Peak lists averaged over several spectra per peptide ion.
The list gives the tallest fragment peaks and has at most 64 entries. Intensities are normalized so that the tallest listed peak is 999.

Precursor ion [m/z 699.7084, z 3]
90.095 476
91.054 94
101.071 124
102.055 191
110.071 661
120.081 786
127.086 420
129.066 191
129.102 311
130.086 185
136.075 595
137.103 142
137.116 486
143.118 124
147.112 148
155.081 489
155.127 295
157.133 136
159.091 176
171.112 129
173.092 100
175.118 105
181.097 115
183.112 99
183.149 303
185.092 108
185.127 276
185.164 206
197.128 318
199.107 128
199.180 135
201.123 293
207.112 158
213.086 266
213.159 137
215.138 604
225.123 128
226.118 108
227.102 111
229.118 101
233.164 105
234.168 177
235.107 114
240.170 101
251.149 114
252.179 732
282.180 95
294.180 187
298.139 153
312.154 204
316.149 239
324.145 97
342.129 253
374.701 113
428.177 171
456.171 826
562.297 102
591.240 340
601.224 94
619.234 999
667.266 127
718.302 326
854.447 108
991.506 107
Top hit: EIGPLATPDVLHWTDSLPK(+8) [toss-up]
Identified fragments: 155.127: y1; 252.179: y2; 854.447: y7; 991.506: y8; 137.116: y1-H2O; 234.168: y2-H2O; 225.123: b2-H2O; 102.055: a1; 215.138: a2; 110.071: imm. H; 159.091: imm. W

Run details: The sample was sourced from Escherichia coli. Spectra were acquired by HCD fragmentation.